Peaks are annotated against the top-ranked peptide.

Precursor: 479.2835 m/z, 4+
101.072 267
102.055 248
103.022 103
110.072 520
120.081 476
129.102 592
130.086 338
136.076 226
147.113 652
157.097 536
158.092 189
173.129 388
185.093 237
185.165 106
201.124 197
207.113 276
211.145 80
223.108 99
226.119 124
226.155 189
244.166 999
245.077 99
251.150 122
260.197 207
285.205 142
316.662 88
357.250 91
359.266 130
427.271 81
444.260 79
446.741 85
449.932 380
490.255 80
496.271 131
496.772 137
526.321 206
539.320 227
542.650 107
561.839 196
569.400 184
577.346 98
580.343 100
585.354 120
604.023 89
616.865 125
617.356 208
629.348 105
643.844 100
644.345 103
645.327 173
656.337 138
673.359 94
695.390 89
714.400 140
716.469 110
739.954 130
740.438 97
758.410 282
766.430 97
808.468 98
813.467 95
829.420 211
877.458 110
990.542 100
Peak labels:
147.113	y_1
260.197	y_2
359.266	y_3
569.400	y_5
285.205	y_5++
808.468	y_13++
539.320	y_13+++
673.359	b_11++
129.102	y_1-H2O
130.086	y_1-NH3
158.092	a_2
102.055	E immonium
110.072	H immonium
120.081	F immonium
ID: NAIHNHIRLFEPLVIK (prob. 0.90)
Calculated mass: 1913.0999 Da | Precursor error: +2.6 ppm | Bonds covered: 5 of 15 | Neutral mass: 1913.105 Da

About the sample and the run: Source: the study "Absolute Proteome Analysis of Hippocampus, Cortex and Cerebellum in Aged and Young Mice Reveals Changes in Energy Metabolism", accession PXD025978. Taxon: Mus musculus. Sample details: strain: C57BL/10J; extract: SDS lysate, MED FASP LysC and trypsin digest. Proteins were digested with trypsin. Fragmentation: HCD; instrument: Q Exactive HF.